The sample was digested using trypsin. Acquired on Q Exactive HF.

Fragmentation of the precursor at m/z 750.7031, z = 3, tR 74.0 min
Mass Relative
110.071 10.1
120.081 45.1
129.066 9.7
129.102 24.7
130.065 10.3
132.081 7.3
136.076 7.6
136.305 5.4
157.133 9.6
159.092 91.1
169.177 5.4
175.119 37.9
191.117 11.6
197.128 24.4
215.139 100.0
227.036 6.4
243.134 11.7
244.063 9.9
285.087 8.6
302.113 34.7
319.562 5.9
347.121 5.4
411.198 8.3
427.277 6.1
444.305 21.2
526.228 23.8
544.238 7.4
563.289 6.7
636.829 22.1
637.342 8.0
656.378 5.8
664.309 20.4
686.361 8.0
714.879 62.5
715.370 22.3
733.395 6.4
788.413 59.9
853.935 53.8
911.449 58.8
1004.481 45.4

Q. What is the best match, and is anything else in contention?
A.
1. EIWDMFGVFFANHPDLRR (99%)

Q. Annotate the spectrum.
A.
ion	m/z
y1	175.119
y3	444.305
y5	656.378
y10^2+	636.829
y11^2+	686.361
y12^2+	714.879
y13^2+	788.413
y14^2+	853.935
y15^2+	911.449
y16^2+	1004.481
b2	243.134
b4	544.238
y3-NH3	427.277
b3-H2O	411.198
b4-H2O	526.228
a2	215.139
WD internal	302.113
H immonium	110.071
F immonium	120.081
W immonium	159.092

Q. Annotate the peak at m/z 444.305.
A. The peak at m/z 444.305 comes from y3, that is, the last 3 residues (LRR), charge 1+.